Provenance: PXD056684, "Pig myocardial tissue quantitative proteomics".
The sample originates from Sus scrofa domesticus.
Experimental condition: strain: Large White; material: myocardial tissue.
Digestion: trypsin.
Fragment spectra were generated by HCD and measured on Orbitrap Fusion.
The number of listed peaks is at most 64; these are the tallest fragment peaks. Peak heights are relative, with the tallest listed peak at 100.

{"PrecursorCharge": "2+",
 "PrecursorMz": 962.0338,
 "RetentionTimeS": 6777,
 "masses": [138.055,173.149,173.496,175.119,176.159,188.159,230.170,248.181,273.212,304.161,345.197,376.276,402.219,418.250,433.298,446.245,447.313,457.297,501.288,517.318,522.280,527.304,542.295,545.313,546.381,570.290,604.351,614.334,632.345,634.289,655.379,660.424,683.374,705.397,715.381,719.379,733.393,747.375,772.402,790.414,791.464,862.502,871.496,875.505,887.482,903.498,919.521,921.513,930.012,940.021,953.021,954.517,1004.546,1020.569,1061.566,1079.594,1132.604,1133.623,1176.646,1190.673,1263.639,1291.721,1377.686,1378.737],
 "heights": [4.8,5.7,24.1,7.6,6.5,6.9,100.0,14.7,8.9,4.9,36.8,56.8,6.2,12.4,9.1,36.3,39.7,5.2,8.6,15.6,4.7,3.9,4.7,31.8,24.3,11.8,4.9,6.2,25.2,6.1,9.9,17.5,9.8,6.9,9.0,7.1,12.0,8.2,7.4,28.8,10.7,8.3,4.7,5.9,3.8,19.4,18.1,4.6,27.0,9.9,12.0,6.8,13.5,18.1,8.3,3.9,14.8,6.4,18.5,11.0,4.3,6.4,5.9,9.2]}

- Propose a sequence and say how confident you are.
  [+229.1629]-DTVSTGLTGAMNVAK[+229.1629]
How sure: near certain, 99%

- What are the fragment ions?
  230.170: tag ion | 345.197: b1 | 376.276: y1 | 418.250: a2 | 446.245: b2 | 447.313: y2 | 517.318: a3 | 527.304: b3-H2O | 545.313: b3 | 546.381: y3 | 604.351: a4 | 614.334: b4-H2O | 632.345: b4 | 660.424: y4 | 705.397: a5 | 715.381: b5-H2O | 733.393: b5 | 772.402: b6-H2O | 790.414: b6 | 791.464: y5 | 862.502: y6 | 875.505: a7 | 903.498: b7 | 919.521: y7 | 953.021: precursor-H2O++ | 1004.546: b8 | 1020.569: y8 | 1061.566: b9 | 1132.604: b10 | 1190.673: y10 | 1263.639: b11 | 1291.721: y11 | 1377.686: b12

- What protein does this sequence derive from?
  Perilipin-4 (A0A8D1HU09), residues 1325 to 1339; the same sequence is also encoded elsewhere (other genes: 19).

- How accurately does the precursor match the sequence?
  Error -0.9 ppm vs. calculated m/z 962.0347.